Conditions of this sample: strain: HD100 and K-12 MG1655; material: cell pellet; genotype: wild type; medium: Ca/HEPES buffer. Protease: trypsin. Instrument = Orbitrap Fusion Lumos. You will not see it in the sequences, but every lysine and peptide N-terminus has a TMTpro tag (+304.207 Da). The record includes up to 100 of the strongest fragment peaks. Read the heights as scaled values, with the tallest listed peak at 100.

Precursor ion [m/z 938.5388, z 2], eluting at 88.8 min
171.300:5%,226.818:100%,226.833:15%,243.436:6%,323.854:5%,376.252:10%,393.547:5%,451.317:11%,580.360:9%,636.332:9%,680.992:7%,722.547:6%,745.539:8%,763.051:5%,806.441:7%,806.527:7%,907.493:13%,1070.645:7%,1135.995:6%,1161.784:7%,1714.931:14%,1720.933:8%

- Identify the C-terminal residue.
  That is lysine (K).

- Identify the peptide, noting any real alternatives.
  AMEGLTYLLEK
Confidence in the match: confident

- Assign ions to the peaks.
  376.252: b1, 451.317: y1, 580.360: y2, 636.332: b3, 806.441: b5, 806.527: y4, 907.493: b6, 1070.645: y6

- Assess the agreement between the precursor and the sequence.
  The mass error is -2.2 ppm, as the calculated m/z is 938.5409.

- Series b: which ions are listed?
  b1, b3, b5 and b6.

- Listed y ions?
  y1, y2, y4 and y6.